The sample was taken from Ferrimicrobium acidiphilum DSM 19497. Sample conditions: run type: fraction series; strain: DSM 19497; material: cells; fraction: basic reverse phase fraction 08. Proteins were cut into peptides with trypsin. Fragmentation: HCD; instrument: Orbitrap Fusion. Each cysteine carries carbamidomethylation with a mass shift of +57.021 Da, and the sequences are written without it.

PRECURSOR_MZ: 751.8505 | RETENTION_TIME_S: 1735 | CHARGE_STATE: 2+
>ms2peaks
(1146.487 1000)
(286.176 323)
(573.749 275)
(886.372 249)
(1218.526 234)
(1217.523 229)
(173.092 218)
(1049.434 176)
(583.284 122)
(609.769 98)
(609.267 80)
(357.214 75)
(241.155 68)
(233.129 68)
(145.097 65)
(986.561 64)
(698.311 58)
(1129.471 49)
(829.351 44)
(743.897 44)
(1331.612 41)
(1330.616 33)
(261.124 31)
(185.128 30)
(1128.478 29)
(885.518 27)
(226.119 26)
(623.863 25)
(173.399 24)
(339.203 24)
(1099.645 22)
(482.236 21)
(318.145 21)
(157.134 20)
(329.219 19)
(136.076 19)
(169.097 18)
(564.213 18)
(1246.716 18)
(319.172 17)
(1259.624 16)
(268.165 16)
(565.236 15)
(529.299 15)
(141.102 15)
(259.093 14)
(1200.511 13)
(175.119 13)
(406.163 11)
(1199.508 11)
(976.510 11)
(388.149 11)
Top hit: TAIAPYGMDTYGSR
Est. probability: 0.99
Other contenders: none
Modified residues: none | Chemical formula: C65H99N17O22S | Calculated monoisotopic mass: 1501.6871 Da | Error: -0.5 ppm | Cleavages seen: 11 of 13 | Protein: Carbon monoxide dehydrogenase large chain (cutL1, A0A0D8FW69) | Specificity: one end was not made by the enzyme | Stretches of unproven order: T1-A2, G12-S13
Peak identities:
m/z 175.119: y1
m/z 319.172: y3
m/z 482.236: y4
m/z 583.284: y5
m/z 698.311: y6
m/z 829.351: y7
m/z 886.372: y8
m/z 1049.434: y9
m/z 1146.487: y10
m/z 573.749: y10 2+
m/z 1217.523: y11
m/z 609.267: y11 2+
m/z 1330.616: y12
m/z 173.092: b2
m/z 286.176: b3
m/z 357.214: b4
m/z 1128.478: y10-H2O
m/z 1129.471: y10-NH3
m/z 565.236: y10-NH3 2+
m/z 1199.508: y11-H2O
m/z 268.165: b3-H2O
m/z 339.203: b4-H2O
m/z 145.097: a2
m/z 329.219: a4
m/z 141.102: AP-CO internal
m/z 157.134: AI-CO internal
m/z 169.097: AP internal
m/z 185.128: AI internal
m/z 233.129: PY-CO internal
m/z 261.124: PY internal
m/z 318.145: PYG internal
m/z 564.213: PYGMD internal
m/z 136.076: immonium Y
m/z 609.769: y11 2+ 13C
m/z 1200.511: y11-H2O 13C
m/z 1218.526: y11 13C
m/z 1331.612: y12 13C